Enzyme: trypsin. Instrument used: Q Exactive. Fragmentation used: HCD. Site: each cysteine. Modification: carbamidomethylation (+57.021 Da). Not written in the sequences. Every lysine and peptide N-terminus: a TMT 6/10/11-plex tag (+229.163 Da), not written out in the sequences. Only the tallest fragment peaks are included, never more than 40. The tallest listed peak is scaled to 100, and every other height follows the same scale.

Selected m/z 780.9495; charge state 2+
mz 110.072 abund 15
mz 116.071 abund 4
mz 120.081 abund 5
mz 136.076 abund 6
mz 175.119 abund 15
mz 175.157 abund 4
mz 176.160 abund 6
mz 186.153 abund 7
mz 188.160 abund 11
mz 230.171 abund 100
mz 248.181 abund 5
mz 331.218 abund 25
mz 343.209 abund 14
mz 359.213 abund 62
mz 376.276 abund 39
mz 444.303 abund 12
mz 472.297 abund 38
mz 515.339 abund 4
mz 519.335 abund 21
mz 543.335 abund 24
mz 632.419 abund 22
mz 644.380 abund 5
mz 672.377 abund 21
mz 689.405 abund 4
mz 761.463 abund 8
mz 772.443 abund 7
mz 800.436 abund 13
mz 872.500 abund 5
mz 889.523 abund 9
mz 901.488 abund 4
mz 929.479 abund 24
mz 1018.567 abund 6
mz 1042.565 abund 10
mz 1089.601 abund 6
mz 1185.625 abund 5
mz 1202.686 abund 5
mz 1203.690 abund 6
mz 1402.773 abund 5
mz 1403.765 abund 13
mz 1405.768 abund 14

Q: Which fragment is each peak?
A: 376.276: y_1, 519.335: y_2, 632.419: y_3, 761.463: y_4, 889.523: y_5, 1018.567: y_6, 1089.601: y_7, 1202.686: y_8, 359.213: b_1, 472.297: b_2, 543.335: b_3, 672.377: b_4, 800.436: b_5, 929.479: b_6, 1042.565: b_7, 1185.625: b_8, 872.500: y_5-NH3, 331.218: a_1, 444.303: a_2, 515.339: a_3, 644.380: a_4, 901.488: a_6, 772.443: precursor-NH3²⁺, 230.171: whole tag, 1203.690: y_8+i

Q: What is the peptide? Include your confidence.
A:
  ELAEQELE[Methyl]K (prob. 0.90)

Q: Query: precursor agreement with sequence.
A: The calculated m/z is 780.9479, so the error is +2.1 ppm.

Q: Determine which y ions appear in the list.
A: y1, y2, y3, y4, y5, y6, y7 and y8.